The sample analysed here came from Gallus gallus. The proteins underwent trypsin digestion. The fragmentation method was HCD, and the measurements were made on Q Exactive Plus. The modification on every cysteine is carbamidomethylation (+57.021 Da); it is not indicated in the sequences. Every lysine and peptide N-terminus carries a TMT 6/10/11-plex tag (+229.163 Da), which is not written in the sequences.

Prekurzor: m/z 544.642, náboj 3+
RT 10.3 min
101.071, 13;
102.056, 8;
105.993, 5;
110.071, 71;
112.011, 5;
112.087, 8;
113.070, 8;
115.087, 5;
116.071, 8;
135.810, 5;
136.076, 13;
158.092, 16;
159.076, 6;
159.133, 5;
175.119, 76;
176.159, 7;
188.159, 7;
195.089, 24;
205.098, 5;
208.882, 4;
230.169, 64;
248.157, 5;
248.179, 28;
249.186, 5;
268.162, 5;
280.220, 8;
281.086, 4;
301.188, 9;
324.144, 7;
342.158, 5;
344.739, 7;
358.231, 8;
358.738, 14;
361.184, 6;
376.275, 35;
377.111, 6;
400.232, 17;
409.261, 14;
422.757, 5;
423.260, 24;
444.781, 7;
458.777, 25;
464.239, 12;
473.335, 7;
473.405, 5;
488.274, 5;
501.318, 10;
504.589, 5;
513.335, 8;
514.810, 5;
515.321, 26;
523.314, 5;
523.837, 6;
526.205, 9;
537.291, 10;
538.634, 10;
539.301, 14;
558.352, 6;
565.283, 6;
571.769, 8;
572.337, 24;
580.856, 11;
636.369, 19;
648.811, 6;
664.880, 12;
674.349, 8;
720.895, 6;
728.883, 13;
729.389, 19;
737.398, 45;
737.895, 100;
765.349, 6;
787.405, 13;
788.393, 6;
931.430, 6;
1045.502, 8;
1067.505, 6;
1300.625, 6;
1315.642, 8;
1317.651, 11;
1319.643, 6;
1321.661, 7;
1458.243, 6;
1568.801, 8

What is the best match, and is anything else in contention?
1. KEEALNQGER, confident

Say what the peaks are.
101.071 -> imm. Q, 102.056 -> imm. E, 112.087 -> imm. R-NH3, 158.092 -> y1-NH3, 175.119 -> y1, 230.169 -> whole tag, 358.738 -> b2++, 361.184 -> y3, 423.260 -> b3++, 458.777 -> b4++, 515.321 -> b5++, 538.634 -> precursor-H2O+++, 572.337 -> b6++, 636.369 -> b7++, 664.880 -> b8++, 720.895 -> b9-NH3++, 787.405 -> y7, 1045.502 -> y9